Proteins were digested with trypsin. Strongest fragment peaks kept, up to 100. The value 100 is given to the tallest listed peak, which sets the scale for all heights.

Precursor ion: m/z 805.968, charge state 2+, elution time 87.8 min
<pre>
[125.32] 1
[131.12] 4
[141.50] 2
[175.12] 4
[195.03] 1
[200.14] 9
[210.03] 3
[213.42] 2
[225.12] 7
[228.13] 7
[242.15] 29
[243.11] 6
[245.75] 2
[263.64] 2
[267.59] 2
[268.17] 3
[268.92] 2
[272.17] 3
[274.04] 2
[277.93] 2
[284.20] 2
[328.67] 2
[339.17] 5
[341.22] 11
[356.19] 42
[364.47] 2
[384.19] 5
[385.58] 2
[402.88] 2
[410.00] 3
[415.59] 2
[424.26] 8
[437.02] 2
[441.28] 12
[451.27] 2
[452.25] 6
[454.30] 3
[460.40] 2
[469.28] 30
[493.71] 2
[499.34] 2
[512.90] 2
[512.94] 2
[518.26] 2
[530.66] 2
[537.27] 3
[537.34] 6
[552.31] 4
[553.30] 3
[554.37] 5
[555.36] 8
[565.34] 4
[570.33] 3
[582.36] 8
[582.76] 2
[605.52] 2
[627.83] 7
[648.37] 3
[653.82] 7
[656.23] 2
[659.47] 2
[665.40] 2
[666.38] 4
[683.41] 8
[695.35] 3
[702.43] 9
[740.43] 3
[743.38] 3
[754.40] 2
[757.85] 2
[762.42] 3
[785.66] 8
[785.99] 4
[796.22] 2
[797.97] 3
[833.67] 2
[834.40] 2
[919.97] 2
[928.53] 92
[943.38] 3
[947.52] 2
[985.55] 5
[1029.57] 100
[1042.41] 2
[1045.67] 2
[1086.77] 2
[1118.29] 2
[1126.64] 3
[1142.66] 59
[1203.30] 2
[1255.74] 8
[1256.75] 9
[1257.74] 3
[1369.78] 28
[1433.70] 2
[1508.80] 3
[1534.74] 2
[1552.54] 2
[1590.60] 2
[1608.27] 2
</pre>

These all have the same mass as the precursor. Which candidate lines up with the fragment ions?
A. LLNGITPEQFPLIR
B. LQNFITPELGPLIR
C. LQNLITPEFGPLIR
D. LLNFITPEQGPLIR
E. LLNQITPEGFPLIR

Best fit: C
The matched b and y ions number 2 for A, 6 for B, 13 for C, 6 for D and 9 for E.

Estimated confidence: very strong, 99%
Annotated peaks:
- y1, 175.12
- y5, 555.36
- y6, 702.43
- y8, 928.53
- y9, 1029.57
- y10, 1142.66
- y11, 1255.74
- y12, 1369.78
- b2, 242.15
- b3, 356.19
- b4, 469.28
- b5, 582.36
- b6, 683.41
- y13-H2O++, 740.43
- b2-NH3, 225.12
- b3-NH3, 339.17
- b4-H2O, 451.27
- b4-NH3, 452.25
- b5-NH3, 565.34
- b6-H2O, 665.40
- b6-NH3, 666.38
- a4, 441.28
- a5, 554.37
- int(NL-CO), 200.14
- int(NL), 228.13
- int(QN), 243.11
- int(GPL), 268.17
- int(NLI), 341.22
- y11 isotope, 1256.75